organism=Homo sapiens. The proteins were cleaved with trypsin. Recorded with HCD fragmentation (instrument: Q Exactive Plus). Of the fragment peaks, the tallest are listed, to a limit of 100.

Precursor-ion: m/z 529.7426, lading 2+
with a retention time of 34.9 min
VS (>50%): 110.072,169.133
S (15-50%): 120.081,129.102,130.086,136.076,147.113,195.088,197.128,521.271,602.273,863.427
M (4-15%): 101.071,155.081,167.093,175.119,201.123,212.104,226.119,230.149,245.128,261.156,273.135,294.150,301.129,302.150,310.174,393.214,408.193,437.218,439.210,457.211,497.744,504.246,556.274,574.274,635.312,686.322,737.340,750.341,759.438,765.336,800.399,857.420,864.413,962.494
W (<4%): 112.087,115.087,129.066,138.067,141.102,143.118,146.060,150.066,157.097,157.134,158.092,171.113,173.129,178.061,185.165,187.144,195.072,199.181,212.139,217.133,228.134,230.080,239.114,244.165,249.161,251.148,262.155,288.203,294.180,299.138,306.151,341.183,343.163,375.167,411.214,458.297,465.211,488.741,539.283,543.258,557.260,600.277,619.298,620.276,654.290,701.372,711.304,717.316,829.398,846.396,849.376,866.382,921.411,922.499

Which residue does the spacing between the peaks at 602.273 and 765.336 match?
gap=163.063; residue=tyrosine (Y); residue mass=163.063

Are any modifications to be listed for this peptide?
Yes, it carries oxidation on M7.

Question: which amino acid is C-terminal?
K, that is, lysine.

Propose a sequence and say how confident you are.
- HGPFYYM[+15.9949]K	99%

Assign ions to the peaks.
{"imm. H": 110.072, "imm. F": 120.081, "y1-H2O+": 129.102, "y1-NH3+": 130.086, "imm. Y": 136.076, "y1+": 147.113, "a2+": 167.093, "b2+": 195.088, "y2-CH4SO+": 230.149, "y2+": 294.150, "GPF internal": 302.150, "y3-CH4SO+": 393.214, "PFY internal": 408.193, "a4+": 411.214, "b4+": 439.210, "y3+": 457.211, "GPFY internal": 465.211, "precursor-CH4SO++": 497.744, "y4-CH4SO+": 556.274, "a5+": 574.274, "b5+": 602.273, "y4+": 620.276, "a6+": 737.340, "b6+": 765.336, "y6-CH4SO+": 800.399, "y7-CH4SO+": 857.420, "y7+": 921.411}

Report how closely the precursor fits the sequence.
Computed m/z 529.7418, giving +1.4 ppm error.

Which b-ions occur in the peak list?
b2, b4, b5 and b6.

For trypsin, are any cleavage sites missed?
None present.

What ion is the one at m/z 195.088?
That peak, m/z 195.088, is b2+: the first 2 residues (HG), charge 1+.